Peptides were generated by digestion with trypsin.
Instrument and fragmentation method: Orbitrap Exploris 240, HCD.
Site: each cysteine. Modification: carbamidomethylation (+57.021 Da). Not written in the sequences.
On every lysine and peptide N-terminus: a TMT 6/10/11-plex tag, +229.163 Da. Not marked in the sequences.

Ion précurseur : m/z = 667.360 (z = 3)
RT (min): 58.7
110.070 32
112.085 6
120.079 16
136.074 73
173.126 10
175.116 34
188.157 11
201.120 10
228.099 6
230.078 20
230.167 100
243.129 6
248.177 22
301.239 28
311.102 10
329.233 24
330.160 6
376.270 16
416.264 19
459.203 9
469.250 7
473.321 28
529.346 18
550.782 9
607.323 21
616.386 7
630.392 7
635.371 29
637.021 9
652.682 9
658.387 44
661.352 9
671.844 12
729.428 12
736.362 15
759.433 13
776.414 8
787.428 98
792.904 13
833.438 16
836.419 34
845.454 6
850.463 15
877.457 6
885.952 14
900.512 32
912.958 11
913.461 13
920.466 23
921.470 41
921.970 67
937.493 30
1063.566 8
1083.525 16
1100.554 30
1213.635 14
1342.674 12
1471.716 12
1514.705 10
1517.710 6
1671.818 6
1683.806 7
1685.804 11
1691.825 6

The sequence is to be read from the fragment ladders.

Converting the precursor at m/z 667.360 (3+) to neutral mass gives 1999.058 Da.

Start at 19.018 (water plus a proton) and follow the y series from the C-terminus:
y1 175.116: +156.098 = R
y ion 850.463: +675.347 = an unresolved gap
y ion 937.493: +87.030 = S
y ion 1100.554: +163.061 = Y
y ion 1213.635: +113.081 = L/I
y ion 1342.674: +129.039 = E
y ion 1471.716: +129.042 = E
y ion 1671.818: +200.102 = perhaps L/I + S, or T + V (order unknown)
Intact peptide (MH+) less the final y ion: 328.25 = V with the terminal +229.16

b series (read from the N-terminus; start 1.007, a proton):
b1 329.233: +328.226 = V with the terminal +229.16
b2 416.264: +87.031 = S
b3 529.346: +113.082 = L/I
b4 658.387: +129.041 = E
b5 787.428: +129.041 = E
b6 900.512: +113.084 = L/I
b7 1063.566: +163.054 = Y

That gives VSLEELYS(675.347 Da)R; these steps do not settle the rest. L = Leu or Ile.

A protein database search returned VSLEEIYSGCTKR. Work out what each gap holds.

GC[Carbamidomethyl]TK[TMT6plex] accounts for the 675.347 gap (calc. 675.358).
Its calculated mass is 1999.081 Da, and the precursor gives 1999.058.

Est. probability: 99%
Peak assignments: 112.085 is immonium R-NH3; 136.074 is immonium Y; 173.126 is int(SL-CO); 175.116 is y1; 201.120 is int(SL); 230.167 is cleaved tag; 243.129 is int(LE); 301.239 is a1; 329.233 is b1; 330.160 is int(SLE); 416.264 is b2; 459.203 is int(SLEE); 469.250 is y6++; 529.346 is b3; 550.782 is y7++; 607.323 is y8++; 616.386 is y3-NH3; 630.392 is a4; 658.387 is b4; 661.352 is p-H2O+++; 671.844 is y9++; 736.362 is y10++; 759.433 is a5; 776.414 is y4-NH3; 787.428 is b5; 792.904 is y11++; 833.438 is y5-NH3; 836.419 is y12++; 850.463 is y5; 900.512 is b6; 920.466 is y6-NH3; 937.493 is y6; 1063.566 is b7; 1083.525 is y7-NH3; 1100.554 is y7; 1213.635 is y8; 1342.674 is y9; 1471.716 is y10; 1671.818 is y12